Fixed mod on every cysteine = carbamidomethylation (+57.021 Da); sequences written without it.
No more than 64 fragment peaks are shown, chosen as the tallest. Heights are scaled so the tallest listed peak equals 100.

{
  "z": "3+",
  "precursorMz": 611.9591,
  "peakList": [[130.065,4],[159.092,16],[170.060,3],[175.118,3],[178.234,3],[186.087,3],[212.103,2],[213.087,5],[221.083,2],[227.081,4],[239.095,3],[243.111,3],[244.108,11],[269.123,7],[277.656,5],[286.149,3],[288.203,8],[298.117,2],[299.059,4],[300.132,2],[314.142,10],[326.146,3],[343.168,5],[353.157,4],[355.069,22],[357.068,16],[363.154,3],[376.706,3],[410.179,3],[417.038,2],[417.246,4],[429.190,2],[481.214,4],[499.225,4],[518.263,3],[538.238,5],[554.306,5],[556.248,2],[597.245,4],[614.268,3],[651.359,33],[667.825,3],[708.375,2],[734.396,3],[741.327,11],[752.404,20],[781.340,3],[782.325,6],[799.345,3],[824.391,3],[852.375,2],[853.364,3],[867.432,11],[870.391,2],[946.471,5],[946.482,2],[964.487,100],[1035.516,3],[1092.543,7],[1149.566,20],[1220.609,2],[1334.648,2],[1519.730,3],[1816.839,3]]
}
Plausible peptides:
1) WGAGGAGGAGGAPDTPHEIR (99%)
Modifications: none
Elemental formula: C78H116N26O26
Precursor mass error: +0.0 ppm
Share of listed intensity explained: 66%
Order not fixed by the main ion series: none
What each peak is:
ion	m/z
y8	964.487
y5	651.359
y11	1149.566
y6	752.404
imm W	159.092
y7	867.432
b2	244.108
y2	288.203
y10	1092.543
y4	554.306
y8-H2O	946.471
internal PD	213.087
y4++	277.656
y3	417.246
internal GAGG	243.111
y9	1035.516
y1	175.118
y17	1519.730
b11-H2O	781.340
y6-H2O	734.396
y6++	376.706
internal GAG	186.087
y14++	667.825
y19++	824.391
b8	614.268
b11	799.345
y9++	518.263
y14	1334.648
b12-H2O	852.375
y12	1220.609
b12	870.391
b5	429.190

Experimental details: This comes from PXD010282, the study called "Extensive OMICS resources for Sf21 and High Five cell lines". Species in the dataset: Spodoptera frugiperda and Trichoplusia ni. Sample details: strain: High Five; material: cells; extract: tryptic peptides, high pH reversed-phase prefractionated; method: MaxQuant Andromeda peak list, HCD FTMS. The enzyme used for digestion was trypsin. The peak lists were processed by MaxQuant, which moves fragments of known charge to their 1+ m/z.